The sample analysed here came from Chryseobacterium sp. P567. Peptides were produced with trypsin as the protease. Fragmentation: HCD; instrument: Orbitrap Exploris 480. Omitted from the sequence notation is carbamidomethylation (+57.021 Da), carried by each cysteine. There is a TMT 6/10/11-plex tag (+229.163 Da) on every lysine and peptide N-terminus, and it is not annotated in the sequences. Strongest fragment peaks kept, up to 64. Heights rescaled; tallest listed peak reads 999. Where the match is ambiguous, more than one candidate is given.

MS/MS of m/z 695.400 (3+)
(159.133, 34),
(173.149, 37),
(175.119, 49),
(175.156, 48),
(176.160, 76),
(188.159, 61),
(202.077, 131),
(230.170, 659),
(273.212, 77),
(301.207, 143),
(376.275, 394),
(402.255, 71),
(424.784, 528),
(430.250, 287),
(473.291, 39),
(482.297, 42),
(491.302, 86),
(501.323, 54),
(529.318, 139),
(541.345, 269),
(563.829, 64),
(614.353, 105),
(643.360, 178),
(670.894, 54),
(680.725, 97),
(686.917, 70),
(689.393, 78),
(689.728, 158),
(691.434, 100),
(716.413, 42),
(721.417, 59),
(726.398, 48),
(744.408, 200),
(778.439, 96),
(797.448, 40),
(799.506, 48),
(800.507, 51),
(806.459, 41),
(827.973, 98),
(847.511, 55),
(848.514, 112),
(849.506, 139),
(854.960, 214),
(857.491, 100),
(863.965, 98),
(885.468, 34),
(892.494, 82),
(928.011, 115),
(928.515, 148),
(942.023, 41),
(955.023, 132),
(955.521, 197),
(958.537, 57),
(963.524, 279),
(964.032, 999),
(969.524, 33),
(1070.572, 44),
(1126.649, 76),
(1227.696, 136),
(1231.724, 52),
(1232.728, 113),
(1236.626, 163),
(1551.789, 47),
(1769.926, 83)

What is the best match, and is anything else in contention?
AEVNTITYDKDK [secure]

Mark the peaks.
y1 376.28, y2 491.30, y3++ 424.78, y4++ 482.30, y5 1126.65, y5++ 563.83, y6 1227.70, y6++ 614.35, y7++ 670.89, y8++ 721.42, y9++ 778.44, y10++ 827.97, y11++ 892.49, b1 301.21, b2 430.25, b3 529.32, b4 643.36, b5 744.41, b6 857.49, b7 958.54, b9 1236.63, b10++ 797.45, b11++ 854.96, y2-H2O 473.29, b5-H2O 726.40, a1 273.21, a2 402.26, a3 501.32, a5 716.41, p-H2O+++ 689.39, p-NH3+++ 689.73, cleaved tag 230.17

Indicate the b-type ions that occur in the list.
b1, b2, b3, b4, b5, b6, b7, b9, b10 and b11.

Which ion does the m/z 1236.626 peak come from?
m/z 1236.626 is labelled b9, which refers to the first 9 residues (AEVNTITYD), charge 1+.